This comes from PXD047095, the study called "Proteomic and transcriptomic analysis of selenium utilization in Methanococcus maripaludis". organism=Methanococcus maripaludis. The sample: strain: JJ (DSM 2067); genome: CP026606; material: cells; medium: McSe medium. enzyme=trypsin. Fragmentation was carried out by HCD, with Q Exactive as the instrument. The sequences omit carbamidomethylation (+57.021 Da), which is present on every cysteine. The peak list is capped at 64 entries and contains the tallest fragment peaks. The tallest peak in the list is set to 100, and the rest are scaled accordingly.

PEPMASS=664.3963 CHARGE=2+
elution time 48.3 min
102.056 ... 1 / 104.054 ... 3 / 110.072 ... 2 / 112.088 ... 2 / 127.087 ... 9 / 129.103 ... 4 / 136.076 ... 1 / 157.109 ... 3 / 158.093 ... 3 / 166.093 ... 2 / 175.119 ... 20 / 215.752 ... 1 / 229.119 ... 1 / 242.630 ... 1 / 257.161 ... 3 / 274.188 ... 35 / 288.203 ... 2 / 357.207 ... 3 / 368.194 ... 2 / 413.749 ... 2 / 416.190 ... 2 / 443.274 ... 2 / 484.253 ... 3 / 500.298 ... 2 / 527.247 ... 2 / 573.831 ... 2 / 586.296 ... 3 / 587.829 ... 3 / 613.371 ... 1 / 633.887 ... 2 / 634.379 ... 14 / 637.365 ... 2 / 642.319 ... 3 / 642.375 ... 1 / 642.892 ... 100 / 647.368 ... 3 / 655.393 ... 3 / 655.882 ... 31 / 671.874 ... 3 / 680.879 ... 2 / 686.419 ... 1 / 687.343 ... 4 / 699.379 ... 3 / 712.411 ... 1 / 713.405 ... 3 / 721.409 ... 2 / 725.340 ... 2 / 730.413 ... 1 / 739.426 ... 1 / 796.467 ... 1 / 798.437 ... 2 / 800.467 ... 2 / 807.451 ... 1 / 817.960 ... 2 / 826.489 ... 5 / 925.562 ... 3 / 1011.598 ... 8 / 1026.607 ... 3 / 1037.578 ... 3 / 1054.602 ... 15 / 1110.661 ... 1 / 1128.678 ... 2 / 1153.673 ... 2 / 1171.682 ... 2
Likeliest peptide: RSK[Carbamyl]INAIVEVR
Chance of being right: 85%
Competing matches: none in contention
Calculated mass: 1326.7732 Da; Share of listed intensity explained: 41%; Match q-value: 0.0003; Protein: Small ribosomal subunit protein eS1 (rps3ae, Q6LZG0)
Fragment ions: 175.119 = y1; 274.188 = y2; 686.419 = y6; 800.467 = y7; 1171.682 = y10; 642.375 = b5; 713.405 = b6; 357.207 = b6(2+); 826.489 = b7; 413.749 = b7(2+); 925.562 = b8; 1054.602 = b9; 1153.673 = b10; 157.109 = y1-18; 158.093 = y1-17; 257.161 = y2-17; 1037.578 = b9-17; 1026.607 = a9; 655.393 = precursor-18(2+); 655.882 = precursor-17(2+); 102.056 = immonium E; 112.088 = immonium R-17